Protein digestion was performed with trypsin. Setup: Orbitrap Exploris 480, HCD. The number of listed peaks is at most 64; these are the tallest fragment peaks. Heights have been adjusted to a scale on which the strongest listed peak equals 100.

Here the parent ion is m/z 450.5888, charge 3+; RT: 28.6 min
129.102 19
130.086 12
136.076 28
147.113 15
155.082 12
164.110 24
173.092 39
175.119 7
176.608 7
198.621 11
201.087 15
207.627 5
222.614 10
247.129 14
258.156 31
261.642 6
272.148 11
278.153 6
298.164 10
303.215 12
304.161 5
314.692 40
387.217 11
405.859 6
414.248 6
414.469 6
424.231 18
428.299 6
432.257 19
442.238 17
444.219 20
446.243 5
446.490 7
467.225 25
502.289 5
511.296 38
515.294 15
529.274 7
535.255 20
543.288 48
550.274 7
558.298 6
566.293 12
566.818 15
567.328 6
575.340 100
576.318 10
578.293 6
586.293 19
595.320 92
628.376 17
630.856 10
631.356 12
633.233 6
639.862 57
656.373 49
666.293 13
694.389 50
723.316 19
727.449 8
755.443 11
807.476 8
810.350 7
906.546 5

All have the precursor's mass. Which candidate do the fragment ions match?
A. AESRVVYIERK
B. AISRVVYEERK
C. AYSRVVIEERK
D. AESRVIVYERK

Choice D (AESRVIVYERK). The matched b and y ions number 12 for A, 4 for B, 4 for C and 17 for D.

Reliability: 0.99
Ions assigned:
y9++ 575.340
y4 595.320
y10++ 639.862
y5 694.389
b6 656.373
b5 543.288
a2 173.092
imm. Y 136.076
b4 444.219
y3 432.257
y1-H2O 129.102
a6 628.376
y1 147.113
b2 201.087
a5 515.294
y10-H2O++ isotope 631.356
y1-NH3 130.086
y2 303.215
b5++ 272.148
b7 755.443
b4++ 222.614
y10-H2O++ 630.856
y4++ 298.164
y6 807.476
a7 727.449
y4-NH3 578.293
y3-H2O 414.248
y7 906.546
y3-H2O++ 207.627